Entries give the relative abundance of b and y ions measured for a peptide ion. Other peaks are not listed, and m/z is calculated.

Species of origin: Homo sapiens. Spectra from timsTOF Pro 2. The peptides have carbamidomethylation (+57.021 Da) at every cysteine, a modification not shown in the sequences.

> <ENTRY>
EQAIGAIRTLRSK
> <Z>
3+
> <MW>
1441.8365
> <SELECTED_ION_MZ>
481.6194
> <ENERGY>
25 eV
Product m/z,RelativeIntensity (%),label
258.108,12,b2
329.146,13,b3
390.246,14,y3
437.285,11,y7++
472.804,10,y8++
501.314,100,y9++
503.330,6,y4
557.856,29,y10++
593.375,49,y11++
604.378,5,y5
648.873,8,b12++
657.404,8,y12++
//

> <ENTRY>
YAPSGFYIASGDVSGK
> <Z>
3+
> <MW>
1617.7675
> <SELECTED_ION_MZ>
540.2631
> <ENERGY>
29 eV
Product m/z,RelativeIntensity (%),label
390.235,49,y4
505.262,45,y5
562.283,100,y6
572.288,26,y11++
623.282,68,b6
649.315,55,y7
692.841,35,y14++
720.352,73,y8
786.346,34,b7
833.436,36,y9
899.430,47,b8
996.500,69,y10
1200.589,34,y12
1287.622,42,y13
//

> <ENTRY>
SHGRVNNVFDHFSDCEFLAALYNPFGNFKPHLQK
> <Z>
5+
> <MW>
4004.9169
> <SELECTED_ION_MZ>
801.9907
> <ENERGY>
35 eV
Product m/z,RelativeIntensity (%),label
388.255,35,y3
506.290,31,y8++
608.335,62,y10++
622.367,36,y5
656.862,67,y11++
713.883,48,y12++
765.375,30,b7
795.415,96,y13++
806.866,46,b14++
851.957,37,y14++
886.882,51,b15++
887.475,57,y15++
897.531,28,y7
922.994,29,y16++
951.403,57,b16++
979.536,35,y17++
1024.937,100,b17++
1053.070,25,y18++
1068.595,19,y9
1081.479,44,b18++
1116.998,41,b19++
1126.539,18,b10
1152.516,19,b20++
1209.058,47,b21++
1312.716,16,y11
1589.822,50,y13
//

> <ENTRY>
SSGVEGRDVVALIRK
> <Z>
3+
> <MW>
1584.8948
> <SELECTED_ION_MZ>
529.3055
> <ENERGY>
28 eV
Product m/z,RelativeIntensity (%),label
331.161,20,b4
416.298,20,y3
457.295,12,y8++
493.749,35,b10++
529.382,22,y4
563.856,30,y10++
600.419,39,y5
628.378,45,y11++
673.326,16,b7
677.912,21,y12++
699.488,13,y6
706.423,100,y13++
749.939,37,y14++
788.353,11,b8
887.422,12,b9
913.583,18,y8
986.490,19,b10
1057.527,5,b11
//

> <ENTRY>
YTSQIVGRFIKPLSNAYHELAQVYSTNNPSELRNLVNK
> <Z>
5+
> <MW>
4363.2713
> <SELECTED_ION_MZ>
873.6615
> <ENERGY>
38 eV
Product m/z,RelativeIntensity (%),label
261.156,58,y2
453.246,45,b8++
583.322,52,b10++
585.336,42,y10++
642.357,53,y11++
647.369,53,b11++
699.378,43,y12++
749.902,45,y13++
793.418,100,y14++
874.950,66,y15++
924.484,45,y16++
970.025,41,b17++
1024.032,31,y18++
1080.574,50,y19++
1165.636,34,b10
1169.664,43,y10
1195.137,63,b21++
1293.731,25,b11
//